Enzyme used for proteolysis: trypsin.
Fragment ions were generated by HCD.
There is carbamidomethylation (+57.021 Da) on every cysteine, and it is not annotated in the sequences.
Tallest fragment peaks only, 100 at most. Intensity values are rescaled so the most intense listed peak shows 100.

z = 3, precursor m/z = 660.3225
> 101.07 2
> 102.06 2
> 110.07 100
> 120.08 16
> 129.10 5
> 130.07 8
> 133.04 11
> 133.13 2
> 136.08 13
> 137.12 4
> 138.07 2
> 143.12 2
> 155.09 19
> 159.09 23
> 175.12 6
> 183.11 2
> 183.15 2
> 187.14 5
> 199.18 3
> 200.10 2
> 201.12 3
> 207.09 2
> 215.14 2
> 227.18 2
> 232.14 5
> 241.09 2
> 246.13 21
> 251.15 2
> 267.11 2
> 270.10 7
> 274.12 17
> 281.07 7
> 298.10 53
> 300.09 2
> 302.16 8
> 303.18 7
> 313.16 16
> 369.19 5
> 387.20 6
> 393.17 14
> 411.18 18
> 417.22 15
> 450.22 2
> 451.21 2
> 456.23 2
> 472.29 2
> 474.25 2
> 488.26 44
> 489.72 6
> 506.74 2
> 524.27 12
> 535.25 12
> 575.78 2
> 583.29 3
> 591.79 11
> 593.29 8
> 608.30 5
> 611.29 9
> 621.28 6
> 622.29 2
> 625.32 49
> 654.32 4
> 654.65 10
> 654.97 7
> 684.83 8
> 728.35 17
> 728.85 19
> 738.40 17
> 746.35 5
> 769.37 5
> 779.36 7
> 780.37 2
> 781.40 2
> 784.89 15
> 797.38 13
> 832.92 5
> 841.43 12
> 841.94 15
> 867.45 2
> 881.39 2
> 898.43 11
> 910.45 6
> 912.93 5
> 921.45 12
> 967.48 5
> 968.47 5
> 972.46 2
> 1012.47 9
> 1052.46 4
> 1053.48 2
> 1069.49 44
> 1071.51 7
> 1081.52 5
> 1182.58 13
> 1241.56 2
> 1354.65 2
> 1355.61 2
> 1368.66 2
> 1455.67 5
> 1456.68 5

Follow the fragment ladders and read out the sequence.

The uncharged mass of the precursor at m/z 660.3225 (3+) is 1977.946 Da.

y ions: C-terminus first, starting mass water plus a proton (19.018):
y1 175.12: +156.10 = R
y2 232.14: +57.02 = G
y3 303.18: +71.04 = A
y4 417.22: +114.04 = N
y5 488.26: +71.04 = A
y6 625.32: +137.06 = H
y7 738.40: +113.08 = L/I
y8 898.43: +160.03 = C(+57.02)
y9 1012.47: +114.04 = N
y10 1069.49: +57.02 = G
y11 1182.58: +113.09 = L/I
y12 1368.66: +186.08 = W
y13 1455.67: +87.01 = S
Remaining mass between the last y ion and MH+: 523.28 = an unresolved gap

Start at 1.007 (a proton) and follow the b series from the N-terminus:
b2 298.10: +297.09 = a gap consistent with C(+57.02) + H
b3 411.18: +113.08 = L/I
b4 524.27: +113.09 = L/I
b5 611.29: +87.02 = S
b6 797.38: +186.09 = W
b7 910.45: +113.07 = L/I
b8 967.48: +57.03 = G
b9 1081.52: +114.04 = N
b10 1241.56: +160.04 = C(+57.02)
b11 1354.65: +113.09 = L/I

These steps get as far as {297.09}LLSWLGNCLHANAGR, leaving the gaps open. I and L are not distinguished.

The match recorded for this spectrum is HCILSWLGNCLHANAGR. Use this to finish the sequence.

The gap of 297.09 is HC(cam), calculated 297.090.
The peptide's calculated mass is 1977.941 Da.

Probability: 0.99
Identified fragments: 110.07 imm. H, 298.10 b2, 625.32 y6, 1069.49 y10, 488.26 y5, 159.09 imm. W, 246.13 CI-28 internal, 728.85 y13(2+) isotope, 411.18 b3, 274.12 CI internal, 738.40 y7, 728.35 y13(2+), 313.16 y6(2+), 417.22 y4, 784.89 y14(2+), 393.17 b3-18, 797.38 b6, 1182.58 y11, 535.25 y10(2+), 921.45 y16(2+), 841.43 y15(2+), 524.27 b4, 591.79 y11(2+), 133.04 imm. C(cam), 898.43 y8, 654.65 p-17(3+), 611.29 b5, 1012.47 y9, 593.29 b5-18, 684.83 y12(2+), 779.36 b6-18, 303.18 y3, 270.10 a2, 910.45 b7, 621.28 b10(2+), 175.12 y1, 387.20 CIL internal, 912.93 y16-17(2+), 232.14 y2, 1456.68 y13 isotope, 1455.67 y13, 832.92 y15-17(2+), 967.48 b8, 608.30 y6-17, 746.35 b12(2+), 1081.52 b9, 654.32 p-18(3+), 1052.46 y10-17, 201.12 LS internal, 199.18 IL-28 internal, 583.29 y11-17(2+), 506.74 y9(2+), 1368.66 y12, 1241.56 b10, 227.18 IL internal, 251.15 LH internal, 1354.65 b11, 881.39 y8-17, 183.11 LS-18 internal